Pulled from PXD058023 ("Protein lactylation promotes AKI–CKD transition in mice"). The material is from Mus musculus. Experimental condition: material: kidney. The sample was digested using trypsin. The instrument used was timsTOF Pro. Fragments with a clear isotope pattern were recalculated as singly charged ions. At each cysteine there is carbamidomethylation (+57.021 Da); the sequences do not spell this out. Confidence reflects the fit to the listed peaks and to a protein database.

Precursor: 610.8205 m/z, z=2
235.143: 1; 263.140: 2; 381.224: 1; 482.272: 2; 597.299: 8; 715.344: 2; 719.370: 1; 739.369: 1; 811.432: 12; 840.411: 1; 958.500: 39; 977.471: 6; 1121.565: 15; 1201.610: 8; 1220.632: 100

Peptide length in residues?
A total of 9 residues.

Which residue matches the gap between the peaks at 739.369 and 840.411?
The match is threonine (T): gap 101.042, residue mass 101.048.

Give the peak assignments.
235.143: a2
263.140: b2
381.224: y3
482.272: y4
597.299: y5
739.369: b5
811.432: y6
840.411: b6
958.500: y7
977.471: b7
1121.565: y8
1220.632: p

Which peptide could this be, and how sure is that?
1. VYFK(hib)DTHPK: good, 90%

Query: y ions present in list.
y3, y4, y5, y6, y7 and y8.